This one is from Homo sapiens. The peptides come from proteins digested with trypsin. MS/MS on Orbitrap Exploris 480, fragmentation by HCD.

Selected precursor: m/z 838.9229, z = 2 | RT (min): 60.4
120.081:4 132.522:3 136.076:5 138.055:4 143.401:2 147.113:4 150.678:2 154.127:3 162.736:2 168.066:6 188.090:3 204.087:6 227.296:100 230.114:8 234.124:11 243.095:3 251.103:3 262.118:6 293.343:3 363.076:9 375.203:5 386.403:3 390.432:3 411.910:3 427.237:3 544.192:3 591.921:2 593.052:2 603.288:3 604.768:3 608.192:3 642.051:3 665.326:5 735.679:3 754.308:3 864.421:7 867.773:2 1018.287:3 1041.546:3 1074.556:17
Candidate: NFINNPLAQADW(kyn)AAK, 35%
Peak labels: Imm-F = 120.08, y1 = 147.11, a2 = 234.12, b2 = 262.12, b3 = 375.20, b5 = 603.29, y6 = 665.33, y8 = 864.42, y10 = 1074.56